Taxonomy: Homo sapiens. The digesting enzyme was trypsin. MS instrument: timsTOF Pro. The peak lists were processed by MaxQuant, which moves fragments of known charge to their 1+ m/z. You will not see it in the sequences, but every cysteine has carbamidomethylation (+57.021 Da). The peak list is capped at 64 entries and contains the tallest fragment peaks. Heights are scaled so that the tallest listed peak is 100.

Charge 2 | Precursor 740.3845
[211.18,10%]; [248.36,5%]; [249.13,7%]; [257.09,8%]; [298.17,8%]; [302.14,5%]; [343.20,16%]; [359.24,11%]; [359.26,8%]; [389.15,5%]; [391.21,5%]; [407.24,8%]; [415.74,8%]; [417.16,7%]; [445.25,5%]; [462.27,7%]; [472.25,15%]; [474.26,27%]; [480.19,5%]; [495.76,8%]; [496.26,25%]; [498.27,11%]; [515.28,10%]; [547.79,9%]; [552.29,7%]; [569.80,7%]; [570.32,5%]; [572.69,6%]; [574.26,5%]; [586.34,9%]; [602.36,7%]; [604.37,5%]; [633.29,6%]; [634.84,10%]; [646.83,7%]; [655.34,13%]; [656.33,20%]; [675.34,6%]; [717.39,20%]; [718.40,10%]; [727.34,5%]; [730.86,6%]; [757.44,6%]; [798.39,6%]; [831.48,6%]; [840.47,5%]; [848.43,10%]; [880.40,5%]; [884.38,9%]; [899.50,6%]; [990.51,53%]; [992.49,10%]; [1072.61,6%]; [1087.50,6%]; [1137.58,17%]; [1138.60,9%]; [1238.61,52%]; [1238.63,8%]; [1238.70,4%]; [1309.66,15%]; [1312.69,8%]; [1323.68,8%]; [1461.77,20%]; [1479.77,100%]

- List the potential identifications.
  GLATFCLDKDALR
Estimated confidence: 99%
Lower-ranked matches: none

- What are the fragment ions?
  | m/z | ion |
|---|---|
| 343.20 | b_4+ |
| 359.24 | y_3+ |
| 389.15 | CLD internal |
| 415.74 | y_7++ |
| 472.25 | b_5-H2O+ |
| 474.26 | y_4+ |
| 480.19 | ATFC internal |
| 495.76 | y_8++ |
| 602.36 | y_5+ |
| 655.34 | y_11++ |
| 717.39 | y_6+ |
| 990.51 | y_8+ |
| 1137.58 | y_9+ |
| 1238.61 | y_10+ |
| 1309.66 | y_11+ |
| 1479.77 | precursor+ |

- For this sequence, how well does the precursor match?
  m/z (calc) = 740.3849; error = -0.5 ppm.

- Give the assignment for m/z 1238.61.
  The peak at m/z 1238.61 is assigned to y_10+, which represents the last 10 residues (TFCLDKDALR), charge 1+.